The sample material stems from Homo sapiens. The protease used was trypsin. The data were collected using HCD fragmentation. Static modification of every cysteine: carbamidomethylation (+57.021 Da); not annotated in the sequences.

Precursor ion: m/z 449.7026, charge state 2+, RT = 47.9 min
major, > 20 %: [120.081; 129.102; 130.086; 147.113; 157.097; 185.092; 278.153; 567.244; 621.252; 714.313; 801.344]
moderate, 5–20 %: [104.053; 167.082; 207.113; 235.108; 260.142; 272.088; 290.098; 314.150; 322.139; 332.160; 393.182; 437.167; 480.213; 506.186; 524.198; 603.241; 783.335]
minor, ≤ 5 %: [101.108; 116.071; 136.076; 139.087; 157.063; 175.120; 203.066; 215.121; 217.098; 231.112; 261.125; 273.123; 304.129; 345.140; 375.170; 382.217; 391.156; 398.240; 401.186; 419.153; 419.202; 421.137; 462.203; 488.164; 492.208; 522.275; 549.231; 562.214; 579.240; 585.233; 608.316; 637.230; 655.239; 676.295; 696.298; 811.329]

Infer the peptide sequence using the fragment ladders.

Neutral precursor mass: 897.391 Da, from m/z 449.7026 at charge 2+.

Series: y; read from: C-terminus; start: water plus a proton (19.018):
y1 147.113: +128.095 = K
y2 278.153: +131.040 = M
y3 393.182: +115.029 = D
y4 480.213: +87.031 = S
y5 567.244: +87.031 = S
y6 714.313: +147.069 = F
y7 801.344: +87.031 = S
From the end of the y ladder to the whole peptide (MH+): 97.05 = P

b ions in order from the N-terminus, measured from a proton (1.007):
b2 185.092: +184.085 = a gap that fits P + S (order open)
b3 332.160: +147.068 = F
b? 621.252: +289.092 = a gap that fits C(+57.02) + E (order open)
What is left from the last b ion to MH+ less water: 259.14 = a gap that fits K + M (order open)

Sequence matched: PSFSSDMK (theoretical mass 897.390 Da).

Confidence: 0.99
Explained peaks: 147.113 is y1, 278.153 is y2, 393.182 is y3, 480.213 is y4, 567.244 is y5, 714.313 is y6, 801.344 is y7, 185.092 is b2, 332.160 is b3, 621.252 is b6, 129.102 is y1-H2O, 130.086 is y1-NH3, 260.142 is y2-H2O, 261.125 is y2-NH3, 375.170 is y3-H2O, 462.203 is y4-H2O, 549.231 is y5-H2O, 696.298 is y6-H2O, 783.335 is y7-H2O, 167.082 is b2-H2O, 314.150 is b3-H2O, 401.186 is b4-H2O, 603.241 is b6-H2O, 157.097 is a2, 203.066 is SD internal, 207.113 is SF-CO internal, 217.098 is SF-H2O internal, 235.108 is SF internal, 272.088 is SSD-H2O internal, 290.098 is SSD internal, 304.129 is SFS-H2O internal, 322.139 is SFS internal, 421.137 is SSDM internal, 437.167 is FSSD internal, 101.108 is imm(K), 104.053 is imm(M), 120.081 is imm(F)